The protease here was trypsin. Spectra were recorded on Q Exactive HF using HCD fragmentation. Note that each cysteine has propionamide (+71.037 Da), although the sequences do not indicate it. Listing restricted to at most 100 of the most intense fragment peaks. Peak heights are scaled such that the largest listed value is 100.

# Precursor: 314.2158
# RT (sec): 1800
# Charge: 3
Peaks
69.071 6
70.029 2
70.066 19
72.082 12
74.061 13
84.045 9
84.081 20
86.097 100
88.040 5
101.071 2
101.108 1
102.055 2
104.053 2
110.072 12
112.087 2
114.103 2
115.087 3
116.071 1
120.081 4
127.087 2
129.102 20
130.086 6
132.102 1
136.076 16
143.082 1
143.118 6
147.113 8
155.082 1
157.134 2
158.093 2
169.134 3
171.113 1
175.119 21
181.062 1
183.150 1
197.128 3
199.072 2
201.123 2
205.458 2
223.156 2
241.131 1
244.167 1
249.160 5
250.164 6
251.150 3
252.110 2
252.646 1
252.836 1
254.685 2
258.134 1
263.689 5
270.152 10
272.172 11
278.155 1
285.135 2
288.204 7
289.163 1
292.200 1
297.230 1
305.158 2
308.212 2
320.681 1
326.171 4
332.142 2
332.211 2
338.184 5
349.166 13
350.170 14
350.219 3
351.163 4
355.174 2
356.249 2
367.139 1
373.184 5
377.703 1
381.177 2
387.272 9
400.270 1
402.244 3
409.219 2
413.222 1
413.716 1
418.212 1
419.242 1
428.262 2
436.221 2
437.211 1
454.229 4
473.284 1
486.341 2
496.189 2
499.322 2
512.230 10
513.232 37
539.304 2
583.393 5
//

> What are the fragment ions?
m/z 175.119: y1 +R
m/z 288.204: y2 +I
m/z 387.272: y3 +V
m/z 486.341: y4 +V
m/z 583.393: y5 +P
m/z 292.200: y5^2+
m/z 356.249: y6^2+ +K
m/z 158.093: y1-NH3
m/z 171.113: b3-NH3^2+
m/z 74.061: a1
m/z 308.212: p-H2O^3+
m/z 70.066: imm P
m/z 72.082: imm V
m/z 84.081: imm K-NH3
m/z 86.097: imm L/I
m/z 101.108: imm K
m/z 112.087: imm R-NH3

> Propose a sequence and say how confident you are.
TKKPVVIR [confident, 99%]

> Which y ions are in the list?
y1, y2, y3, y4, y5 and y6.

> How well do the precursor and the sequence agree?
The calculated value is m/z 314.2149, and the resulting error is +2.8 ppm.